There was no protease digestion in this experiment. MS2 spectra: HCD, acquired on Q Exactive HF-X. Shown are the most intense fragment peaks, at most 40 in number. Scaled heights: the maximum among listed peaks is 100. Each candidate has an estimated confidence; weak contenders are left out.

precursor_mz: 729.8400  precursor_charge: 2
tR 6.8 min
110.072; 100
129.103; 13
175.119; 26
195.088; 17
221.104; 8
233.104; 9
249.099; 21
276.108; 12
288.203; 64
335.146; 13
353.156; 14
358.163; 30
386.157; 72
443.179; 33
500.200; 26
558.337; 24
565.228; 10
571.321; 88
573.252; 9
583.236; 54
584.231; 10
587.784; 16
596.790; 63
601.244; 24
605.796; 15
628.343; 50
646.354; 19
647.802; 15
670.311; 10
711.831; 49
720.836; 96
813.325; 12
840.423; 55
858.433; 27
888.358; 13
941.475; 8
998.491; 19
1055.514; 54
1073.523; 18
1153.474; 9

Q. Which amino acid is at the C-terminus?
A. Residue: arginine (R).

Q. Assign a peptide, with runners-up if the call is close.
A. [-17.0265]-QHHGGTPDGTAEIR
How sure: high
Alternative assignments: none close

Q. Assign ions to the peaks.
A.
110.07	imm. H
720.84	precursor-H2O 2+
571.32	y_5-H2O
386.16	b_3
288.20	y_2
596.79	y_12-H2O 2+
840.42	y_8-H2O
583.24	b_6-H2O
1055.51	y_11-H2O
628.34	y_6-H2O
443.18	b_4
358.16	a_3
858.43	y_8
500.20	b_5
175.12	y_1
601.24	b_6
249.10	b_2
998.49	y_10-H2O
646.35	y_6
1073.52	y_11
195.09	int. HG
605.80	y_12 2+
353.16	int. HGGT
813.33	b_8
1153.47	b_12-H2O
573.25	a_6
941.48	y_9-H2O
221.10	a_2

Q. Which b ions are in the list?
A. b2, b3, b4, b5, b6 and b8.